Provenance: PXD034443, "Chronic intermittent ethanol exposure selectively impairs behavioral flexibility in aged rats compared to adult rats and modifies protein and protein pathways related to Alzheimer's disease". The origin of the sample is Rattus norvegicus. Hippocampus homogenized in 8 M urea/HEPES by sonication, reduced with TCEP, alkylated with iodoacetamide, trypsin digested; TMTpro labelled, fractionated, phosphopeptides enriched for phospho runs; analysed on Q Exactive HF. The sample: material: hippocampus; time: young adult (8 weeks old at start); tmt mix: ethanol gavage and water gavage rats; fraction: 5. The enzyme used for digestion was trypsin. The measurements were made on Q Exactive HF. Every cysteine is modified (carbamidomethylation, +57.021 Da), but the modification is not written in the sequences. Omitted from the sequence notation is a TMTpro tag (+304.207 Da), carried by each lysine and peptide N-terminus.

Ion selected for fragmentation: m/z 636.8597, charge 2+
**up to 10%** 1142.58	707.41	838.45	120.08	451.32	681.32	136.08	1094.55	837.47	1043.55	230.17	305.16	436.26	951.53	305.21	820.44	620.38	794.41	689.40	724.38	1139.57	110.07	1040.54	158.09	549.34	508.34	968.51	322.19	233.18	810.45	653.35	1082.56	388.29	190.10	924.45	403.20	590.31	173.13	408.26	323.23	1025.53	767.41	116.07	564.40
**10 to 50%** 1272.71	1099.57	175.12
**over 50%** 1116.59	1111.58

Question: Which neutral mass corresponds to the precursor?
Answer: That works out to 1271.705 Da: (m/z − 1.00728) × 2.

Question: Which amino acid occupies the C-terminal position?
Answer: Arginine, i.e. R.

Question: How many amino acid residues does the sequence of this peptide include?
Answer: 8 amino acid residues.

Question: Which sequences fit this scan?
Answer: MLASMIFR (0.99)

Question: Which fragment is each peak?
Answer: {"immonium F": 120.08, "y1-17": 158.09, "y1": 175.12, "y2-17": 305.16, "intact tag": 305.21, "y2": 322.19, "internal-LASM": 403.20, "a1": 408.26, "b1": 436.26, "b2": 549.34, "b3": 620.38, "y5": 653.35, "b4-18": 689.40, "b4": 707.41, "y6": 724.38, "a5": 810.45, "b5-18": 820.44, "y7": 837.47, "b5": 838.45, "b6": 951.53, "precursor": 1272.71}

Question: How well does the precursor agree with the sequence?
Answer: Taking 636.8600 as the calculated m/z, the error equals -0.5 ppm.

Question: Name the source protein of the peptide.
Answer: Casein kinase II subunit alpha (Csnk2a1, P19139), residues 221 to 228 (shared; other genes: 2).